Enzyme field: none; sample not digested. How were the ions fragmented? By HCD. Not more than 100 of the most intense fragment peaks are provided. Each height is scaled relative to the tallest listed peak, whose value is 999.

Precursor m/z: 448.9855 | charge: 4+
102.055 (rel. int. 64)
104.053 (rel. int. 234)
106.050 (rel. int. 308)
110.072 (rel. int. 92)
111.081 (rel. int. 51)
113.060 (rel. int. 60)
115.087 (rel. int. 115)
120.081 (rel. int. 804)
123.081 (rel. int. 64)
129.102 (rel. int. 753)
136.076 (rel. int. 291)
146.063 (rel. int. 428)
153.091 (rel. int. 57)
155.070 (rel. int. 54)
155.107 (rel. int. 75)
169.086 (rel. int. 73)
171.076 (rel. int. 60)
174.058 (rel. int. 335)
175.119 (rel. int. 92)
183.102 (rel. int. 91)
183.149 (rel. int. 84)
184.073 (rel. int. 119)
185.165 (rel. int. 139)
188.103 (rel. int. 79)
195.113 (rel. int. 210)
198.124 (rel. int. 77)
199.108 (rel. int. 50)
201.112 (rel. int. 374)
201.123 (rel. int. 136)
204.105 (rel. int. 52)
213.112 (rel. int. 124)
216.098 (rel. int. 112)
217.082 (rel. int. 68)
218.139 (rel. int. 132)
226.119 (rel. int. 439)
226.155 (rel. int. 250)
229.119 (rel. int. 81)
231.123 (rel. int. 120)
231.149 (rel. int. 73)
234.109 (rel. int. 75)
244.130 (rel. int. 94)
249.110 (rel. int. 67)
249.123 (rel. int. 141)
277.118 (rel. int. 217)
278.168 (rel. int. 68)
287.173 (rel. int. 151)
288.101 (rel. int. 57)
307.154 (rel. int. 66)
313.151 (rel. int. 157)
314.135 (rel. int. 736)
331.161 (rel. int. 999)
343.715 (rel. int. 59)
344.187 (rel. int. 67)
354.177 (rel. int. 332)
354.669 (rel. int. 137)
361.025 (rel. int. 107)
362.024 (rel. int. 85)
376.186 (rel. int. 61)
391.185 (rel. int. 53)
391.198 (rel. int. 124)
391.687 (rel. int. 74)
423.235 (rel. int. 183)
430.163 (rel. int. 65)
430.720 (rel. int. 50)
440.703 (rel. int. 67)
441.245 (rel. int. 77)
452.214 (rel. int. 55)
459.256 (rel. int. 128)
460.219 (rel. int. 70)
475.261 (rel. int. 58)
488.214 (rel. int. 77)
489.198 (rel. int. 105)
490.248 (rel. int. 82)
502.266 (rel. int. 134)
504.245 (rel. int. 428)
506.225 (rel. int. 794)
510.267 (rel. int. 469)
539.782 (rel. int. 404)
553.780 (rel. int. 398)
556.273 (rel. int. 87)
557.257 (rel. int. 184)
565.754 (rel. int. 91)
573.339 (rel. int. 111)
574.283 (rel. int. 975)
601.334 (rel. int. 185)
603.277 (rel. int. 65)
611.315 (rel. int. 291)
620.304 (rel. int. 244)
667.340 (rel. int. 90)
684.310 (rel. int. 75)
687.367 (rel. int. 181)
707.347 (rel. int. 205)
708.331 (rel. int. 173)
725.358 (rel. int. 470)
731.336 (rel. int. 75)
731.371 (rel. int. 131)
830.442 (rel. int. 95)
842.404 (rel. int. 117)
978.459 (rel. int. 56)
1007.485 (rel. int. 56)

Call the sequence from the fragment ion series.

Precursor neutral mass is 1791.913 Da (m/z 448.9855, charge state 4+).

The y ions, taken from the C-terminus, build up from water plus a proton (19.018):
y1 106.050: +87.032 = S
y2 234.109: +128.059 = Q
y3 331.161: +97.052 = P
y4 459.256: +128.095 = K
y5 574.283: +115.027 = D
y6 687.367: +113.084 = L/I
Difference between MH+ and the last y ion: 1105.55 = an open gap

b series read N-terminus first; origin at a proton (1.007):
b 391.198: +390.191 = an open gap
b 506.225: +115.027 = D
b 603.277: +97.052 = P
b 731.371: +128.094 = K
b 1007.485: +276.114 = tentatively E + F, order unknown

Joining the ladders at b 1007.485 and y 687.367: 99.08 = V

That gives [390.191 Da]DPK[276.114 Da]VLDKPQS; these steps do not settle the rest. L is written for L/I.

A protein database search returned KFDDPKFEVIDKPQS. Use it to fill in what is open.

390.191 = KFD (calculated 390.190)
276.114 = FE (calculated 276.111)
Total: 1791.904 Da calculated, 1791.913 Da from the precursor.

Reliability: confident, 99%
Fragment ions: 102.06 is Imm-E, 106.05 is y1, 120.08 is Imm-F, 216.10 is y2-H2O, 217.08 is y2-NH3, 234.11 is y2, 313.15 is y3-H2O, 314.14 is y3-NH3, 331.16 is y3, 344.19 is y6++, 376.19 is internal FEV, 391.20 is b3, 430.72 is b7-H2O++, 441.25 is y4-H2O, 459.26 is y4, 488.21 is b4-H2O, 489.20 is b4-NH3, 502.27 is internal PKFE, 504.25 is b8++, 506.23 is b4, 553.78 is b9++, 556.27 is y5-H2O, 557.26 is y5-NH3, 574.28 is y5, 601.33 is internal PKFEV, 603.28 is b5, 687.37 is y6, 731.37 is b6, 1007.49 is b8